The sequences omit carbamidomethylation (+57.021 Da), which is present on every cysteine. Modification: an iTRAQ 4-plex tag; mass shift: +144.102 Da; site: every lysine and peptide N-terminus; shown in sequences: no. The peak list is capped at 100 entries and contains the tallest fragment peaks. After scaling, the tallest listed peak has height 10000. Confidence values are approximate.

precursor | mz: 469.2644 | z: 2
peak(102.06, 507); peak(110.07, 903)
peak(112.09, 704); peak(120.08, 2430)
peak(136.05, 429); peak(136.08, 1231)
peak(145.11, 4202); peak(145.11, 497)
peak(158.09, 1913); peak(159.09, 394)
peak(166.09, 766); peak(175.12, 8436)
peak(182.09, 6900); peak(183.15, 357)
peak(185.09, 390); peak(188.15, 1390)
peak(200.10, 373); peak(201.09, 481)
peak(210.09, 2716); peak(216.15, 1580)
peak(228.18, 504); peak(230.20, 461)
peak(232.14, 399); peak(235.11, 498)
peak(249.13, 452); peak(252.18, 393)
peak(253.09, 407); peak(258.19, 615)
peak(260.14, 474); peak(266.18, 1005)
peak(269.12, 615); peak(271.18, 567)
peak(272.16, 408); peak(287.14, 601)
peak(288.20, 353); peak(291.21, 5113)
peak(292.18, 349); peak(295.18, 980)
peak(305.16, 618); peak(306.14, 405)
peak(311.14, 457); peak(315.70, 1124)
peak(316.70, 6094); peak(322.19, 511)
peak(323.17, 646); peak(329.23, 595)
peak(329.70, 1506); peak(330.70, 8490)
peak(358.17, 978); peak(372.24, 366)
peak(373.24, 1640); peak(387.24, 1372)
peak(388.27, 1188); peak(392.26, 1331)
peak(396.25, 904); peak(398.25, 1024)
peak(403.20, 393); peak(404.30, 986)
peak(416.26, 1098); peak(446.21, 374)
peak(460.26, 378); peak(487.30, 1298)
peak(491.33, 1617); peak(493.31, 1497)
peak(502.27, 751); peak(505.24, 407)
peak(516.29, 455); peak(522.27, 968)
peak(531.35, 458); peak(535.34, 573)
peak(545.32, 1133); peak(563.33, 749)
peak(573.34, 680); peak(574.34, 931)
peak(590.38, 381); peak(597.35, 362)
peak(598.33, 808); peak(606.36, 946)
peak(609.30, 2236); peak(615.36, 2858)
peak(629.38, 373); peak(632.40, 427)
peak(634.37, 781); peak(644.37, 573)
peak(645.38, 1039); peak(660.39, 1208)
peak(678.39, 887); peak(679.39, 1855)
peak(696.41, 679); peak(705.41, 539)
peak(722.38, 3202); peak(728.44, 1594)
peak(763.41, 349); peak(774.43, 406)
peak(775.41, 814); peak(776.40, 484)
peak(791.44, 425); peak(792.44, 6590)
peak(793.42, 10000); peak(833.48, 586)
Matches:
* ALSFAER (prob. 99%)
Molecular formula: C39[13C]3H68N11[15N]O12 | Calculated mass: 936.5151 Da | Matched intensity: 28% | Bond coverage: 6 of 6 | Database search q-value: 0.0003 | Neutral mass: 936.514 Da
Annotated peaks: 102.06 imm(E) | 112.09 imm(R-NH3) | 120.08 imm(F) | 145.11 cleaved tag | 158.09 y1-NH3+ | 175.12 y1+ | 188.15 a1+ | 216.15 b1+ | 287.14 y2-NH3+ | 306.14 int SFA | 329.23 b2+ | 358.17 y3-NH3+ | 388.27 a3+ | 398.25 b3-H2O+ | 416.26 b3+ | 460.26 p-H2O++ | 505.24 y4-NH3+ | 522.27 y4+ | 535.34 a4+ | 545.32 b4-H2O+ | 563.33 b4+ | 609.30 y5+ | 634.37 b5+ | 722.38 y6+ | 763.41 b6+

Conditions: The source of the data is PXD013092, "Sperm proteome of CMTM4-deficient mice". The sample was sourced from Mus musculus. Recorded for this sample: material: sperm; itraq mix: Cmtm4 knockout and wild type. Peptides were produced with trypsin as the protease. Recorded on Q Exactive.